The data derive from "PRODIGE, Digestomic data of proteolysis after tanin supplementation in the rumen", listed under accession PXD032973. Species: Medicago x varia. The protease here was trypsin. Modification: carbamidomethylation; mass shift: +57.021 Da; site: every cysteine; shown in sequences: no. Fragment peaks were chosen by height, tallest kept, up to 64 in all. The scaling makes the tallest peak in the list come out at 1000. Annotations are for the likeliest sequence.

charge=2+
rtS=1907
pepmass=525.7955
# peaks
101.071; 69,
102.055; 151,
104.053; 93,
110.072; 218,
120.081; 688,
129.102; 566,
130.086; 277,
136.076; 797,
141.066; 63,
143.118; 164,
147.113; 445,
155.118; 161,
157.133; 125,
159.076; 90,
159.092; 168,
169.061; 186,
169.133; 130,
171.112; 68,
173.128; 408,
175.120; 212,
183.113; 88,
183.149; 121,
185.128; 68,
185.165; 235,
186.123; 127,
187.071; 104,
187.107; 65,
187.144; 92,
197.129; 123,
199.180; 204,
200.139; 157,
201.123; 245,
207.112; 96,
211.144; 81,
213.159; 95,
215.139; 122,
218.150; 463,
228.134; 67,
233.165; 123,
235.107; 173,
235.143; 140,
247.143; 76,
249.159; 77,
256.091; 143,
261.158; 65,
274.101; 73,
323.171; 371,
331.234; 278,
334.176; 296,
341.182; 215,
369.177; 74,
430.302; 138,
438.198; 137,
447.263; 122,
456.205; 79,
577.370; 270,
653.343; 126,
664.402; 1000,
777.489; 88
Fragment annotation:
m/z 147.113: y1+
m/z 218.150: y2+
m/z 331.234: y3+
m/z 430.302: y4+
m/z 577.370: y5+
m/z 664.402: y6+
m/z 777.489: y7+
m/z 187.071: b2+
m/z 274.101: b3+
m/z 129.102: y1-H2O+
m/z 130.086: y1-NH3+
m/z 200.139: y2-H2O+
m/z 201.123: y2-NH3+
m/z 169.061: b2-H2O+
m/z 256.091: b3-H2O+
m/z 369.177: b4-H2O+
m/z 456.205: b5-H2O+
m/z 102.055: a1+
m/z 159.076: a2+
m/z 157.133: int(LA-CO)
m/z 185.128: int(LA)
m/z 185.165: int(VL-CO)
m/z 207.112: int(SF-CO)
m/z 213.159: int(VL)
m/z 235.107: int(SF)
m/z 247.143: int(FV)
m/z 334.176: int(SFV)
m/z 447.263: int(ISFV)
m/z 120.081: imm. F
First choice: EGSISFVLAK (0.99)
Formula: C48H79N11O15; Theoretical neutral mass: 1049.5757 Da; Intensity explained: 58%; Backbone bonds with an ion: 8 of 9; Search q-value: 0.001; Source protein: Fungal proteinase A, aspartic proteinase superfamily protein (25485793, A0A072VYH6); Location: 179-188